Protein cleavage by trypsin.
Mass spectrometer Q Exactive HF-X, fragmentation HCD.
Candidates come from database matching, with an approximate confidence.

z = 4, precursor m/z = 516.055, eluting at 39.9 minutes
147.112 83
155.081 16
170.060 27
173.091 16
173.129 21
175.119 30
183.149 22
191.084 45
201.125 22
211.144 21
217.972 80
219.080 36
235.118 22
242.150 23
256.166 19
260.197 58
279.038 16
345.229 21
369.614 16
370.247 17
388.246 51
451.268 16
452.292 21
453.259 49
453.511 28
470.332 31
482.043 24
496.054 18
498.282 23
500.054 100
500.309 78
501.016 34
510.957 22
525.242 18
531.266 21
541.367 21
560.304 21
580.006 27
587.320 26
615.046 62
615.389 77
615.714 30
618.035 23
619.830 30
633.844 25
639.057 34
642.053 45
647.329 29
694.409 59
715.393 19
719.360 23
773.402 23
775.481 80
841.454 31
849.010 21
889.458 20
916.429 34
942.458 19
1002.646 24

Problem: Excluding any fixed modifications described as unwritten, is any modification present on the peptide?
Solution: Yes: oxidation on M1.

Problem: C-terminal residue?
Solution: K, that is, lysine.

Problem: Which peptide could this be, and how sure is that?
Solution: M[Oxidation]ASATRVVQVVKPHAPLIK (confidence 99%)

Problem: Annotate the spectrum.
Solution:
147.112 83 y1
155.081 16 b2-CH4SO
170.060 27 n/a
173.091 16 n/a
173.129 21 n/a
175.119 30 n/a
183.149 22 n/a
191.084 45 a2
201.125 22 n/a
211.144 21 n/a
217.972 80 n/a
219.080 36 b2
235.118 22 n/a
242.150 23 n/a
256.166 19 n/a
260.197 58 y2
279.038 16 n/a
345.229 21 n/a
369.614 16 n/a
370.247 17 n/a
388.246 51 y7(2+)
451.268 16 n/a
452.292 21 y8(2+)
453.259 49 n/a
453.511 28 n/a
470.332 31 y4
482.043 24 n/a
496.054 18 n/a
498.282 23 n/a
500.054 100 precursor-CH4SO(4+)
500.309 78 precursor-CH4SO(4+) 13C
501.016 34 n/a
510.957 22 n/a
525.242 18 n/a
531.266 21 n/a
541.367 21 y5
560.304 21 n/a
580.006 27 n/a
587.320 26 n/a
615.046 62 y17(3+)
615.389 77 y11(2+)
615.714 30 n/a
618.035 23 n/a
619.830 30 n/a
633.844 25 n/a
639.057 34 n/a
642.053 45 n/a
647.329 29 n/a
694.409 59 n/a
715.393 19 n/a
719.360 23 n/a
773.402 23 n/a
775.481 80 y7
841.454 31 n/a
849.010 21 n/a
889.458 20 n/a
916.429 34 n/a
942.458 19 n/a
1002.646 24 y9

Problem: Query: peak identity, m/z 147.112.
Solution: Ion: y1. m/z: 147.112. Corresponds to the last residue (K), charge 1+.

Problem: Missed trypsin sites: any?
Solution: 1, on the C-terminal side of R6.

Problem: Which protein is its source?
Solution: Alpha-ketoglutarate dehydrogenase component 4 (Kgd4, Q9CQX8), residues 5 to 23 (shared; other genes: 1).